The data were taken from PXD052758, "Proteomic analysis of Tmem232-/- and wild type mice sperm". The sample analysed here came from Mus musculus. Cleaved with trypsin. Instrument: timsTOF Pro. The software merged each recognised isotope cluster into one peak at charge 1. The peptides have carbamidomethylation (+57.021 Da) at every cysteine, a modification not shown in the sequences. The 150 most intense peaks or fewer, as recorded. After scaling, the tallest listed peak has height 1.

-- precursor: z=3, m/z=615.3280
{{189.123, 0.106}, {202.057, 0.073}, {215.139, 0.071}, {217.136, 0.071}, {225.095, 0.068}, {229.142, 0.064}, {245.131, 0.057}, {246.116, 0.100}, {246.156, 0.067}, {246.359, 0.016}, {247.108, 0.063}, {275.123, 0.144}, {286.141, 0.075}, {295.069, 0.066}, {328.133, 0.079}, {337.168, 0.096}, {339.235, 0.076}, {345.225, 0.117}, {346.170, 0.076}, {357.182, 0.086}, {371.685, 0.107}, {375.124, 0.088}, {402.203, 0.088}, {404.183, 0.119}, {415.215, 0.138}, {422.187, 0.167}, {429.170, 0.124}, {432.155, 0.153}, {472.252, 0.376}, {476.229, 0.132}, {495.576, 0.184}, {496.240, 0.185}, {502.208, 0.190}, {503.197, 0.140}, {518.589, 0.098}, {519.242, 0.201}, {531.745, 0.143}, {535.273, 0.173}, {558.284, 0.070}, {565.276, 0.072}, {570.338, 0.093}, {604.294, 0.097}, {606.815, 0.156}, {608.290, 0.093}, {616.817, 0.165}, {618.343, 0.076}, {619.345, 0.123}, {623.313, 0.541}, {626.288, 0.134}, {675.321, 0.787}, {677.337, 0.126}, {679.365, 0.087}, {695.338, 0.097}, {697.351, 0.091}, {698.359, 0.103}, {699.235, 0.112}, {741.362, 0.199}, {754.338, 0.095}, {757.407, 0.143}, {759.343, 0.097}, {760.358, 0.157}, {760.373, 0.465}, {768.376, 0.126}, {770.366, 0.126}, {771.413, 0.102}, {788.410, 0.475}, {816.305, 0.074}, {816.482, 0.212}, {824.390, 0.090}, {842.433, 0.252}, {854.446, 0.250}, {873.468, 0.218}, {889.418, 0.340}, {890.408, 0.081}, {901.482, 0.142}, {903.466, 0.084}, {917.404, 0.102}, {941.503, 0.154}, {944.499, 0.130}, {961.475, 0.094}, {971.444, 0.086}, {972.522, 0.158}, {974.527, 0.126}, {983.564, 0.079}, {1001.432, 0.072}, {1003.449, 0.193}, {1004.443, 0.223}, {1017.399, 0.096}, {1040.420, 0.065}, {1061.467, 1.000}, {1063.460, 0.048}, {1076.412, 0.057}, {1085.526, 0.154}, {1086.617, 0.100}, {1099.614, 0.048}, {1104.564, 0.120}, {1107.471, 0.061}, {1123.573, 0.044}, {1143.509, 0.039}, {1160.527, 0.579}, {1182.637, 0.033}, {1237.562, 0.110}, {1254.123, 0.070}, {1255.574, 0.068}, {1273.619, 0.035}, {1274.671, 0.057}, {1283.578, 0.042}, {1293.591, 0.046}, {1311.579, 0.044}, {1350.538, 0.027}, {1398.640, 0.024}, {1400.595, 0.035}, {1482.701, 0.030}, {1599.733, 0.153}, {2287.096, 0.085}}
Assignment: HHFLHSLALLGVPSCR - 0.99
Modifications: only the fixed ones | Monoisotopic mass: 1842.9675 Da | Intensity explained: 21% | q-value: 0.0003 | Protein match: Transmembrane protein 256 (Tmem256, Q5F285) | Location: 47-62 | Neutral mass: 1842.962 Da | Order not shown by the fragments: H5-L7, G11-V12, P13-R16
Fragment annotation:
275.123 b2
404.183 b3-H2O
422.187 b3
472.252 b8++
502.208 y4-NH3
519.242 y4
535.273 b4
675.321 y6
741.362 b6-H2O
788.410 y7
854.446 b7-H2O
901.482 y8
972.522 y9